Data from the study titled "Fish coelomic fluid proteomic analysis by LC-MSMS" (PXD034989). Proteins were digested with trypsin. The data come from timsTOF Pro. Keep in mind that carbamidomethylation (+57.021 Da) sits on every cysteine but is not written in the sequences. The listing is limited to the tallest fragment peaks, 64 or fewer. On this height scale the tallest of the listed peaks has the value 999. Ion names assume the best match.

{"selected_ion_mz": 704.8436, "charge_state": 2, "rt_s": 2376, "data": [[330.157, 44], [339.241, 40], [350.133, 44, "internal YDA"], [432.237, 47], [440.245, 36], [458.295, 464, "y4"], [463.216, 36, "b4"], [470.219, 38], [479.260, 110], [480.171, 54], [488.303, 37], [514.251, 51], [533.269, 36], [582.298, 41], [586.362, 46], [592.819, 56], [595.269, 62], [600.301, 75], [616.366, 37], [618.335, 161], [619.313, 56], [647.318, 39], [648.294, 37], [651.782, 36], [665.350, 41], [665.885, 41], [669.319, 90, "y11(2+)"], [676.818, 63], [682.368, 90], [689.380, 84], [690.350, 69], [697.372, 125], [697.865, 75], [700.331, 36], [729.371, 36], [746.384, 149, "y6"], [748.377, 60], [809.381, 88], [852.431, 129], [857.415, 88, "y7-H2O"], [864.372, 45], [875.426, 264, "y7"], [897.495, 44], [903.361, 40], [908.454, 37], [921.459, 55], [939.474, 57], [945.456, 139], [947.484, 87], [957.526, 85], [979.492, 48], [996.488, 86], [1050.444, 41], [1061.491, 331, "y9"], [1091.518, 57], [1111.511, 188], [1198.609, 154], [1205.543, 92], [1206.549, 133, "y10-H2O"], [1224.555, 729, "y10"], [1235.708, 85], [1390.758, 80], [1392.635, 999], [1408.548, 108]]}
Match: ALYDAECQPTIK 99%
Modified residues: only the fixed ones; Share of listed intensity explained: 34%; Order not fixed by the main ion series: C7-Q8, P9-K12